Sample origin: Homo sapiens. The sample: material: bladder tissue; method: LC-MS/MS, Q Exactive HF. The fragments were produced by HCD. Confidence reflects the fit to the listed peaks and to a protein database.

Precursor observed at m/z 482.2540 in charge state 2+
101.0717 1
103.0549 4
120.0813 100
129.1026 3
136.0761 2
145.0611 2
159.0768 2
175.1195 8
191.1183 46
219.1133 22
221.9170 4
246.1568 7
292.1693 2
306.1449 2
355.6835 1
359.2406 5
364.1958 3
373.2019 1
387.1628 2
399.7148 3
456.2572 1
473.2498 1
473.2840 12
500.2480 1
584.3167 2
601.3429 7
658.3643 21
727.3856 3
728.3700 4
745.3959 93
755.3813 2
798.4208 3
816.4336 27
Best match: FASGQNLAR (confidence 0.99)
Modified residues: none; Elemental formula: C41H66N14O13; Calculated monoisotopic mass: 962.4934 Da; Precursor error: +0.1 ppm; From protein: Cytosol aminopeptidase (LAP3, P28838); Protein positions: 192-200; Neutral mass: 962.493 Da
Interpreted peaks: 175.1195 y1, 246.1568 y2, 359.2406 y3, 473.2840 y4, 601.3429 y5, 658.3643 y6, 745.3959 y7, 373.2019 y7²⁺, 816.4336 y8, 219.1133 b2, 306.1449 b3, 456.2572 y4-NH3, 584.3167 y5-NH3, 727.3856 y7-H2O, 728.3700 y7-NH3, 364.1958 y7-H2O²⁺, 798.4208 y8-H2O, 399.7148 y8-H2O²⁺, 191.1183 a2, 473.2498 p-H2O²⁺, 145.0611 int. SG, 159.0768 int. AS, 387.1628 int. SGQN, 101.0717 Imm-Q, 120.0813 Imm-F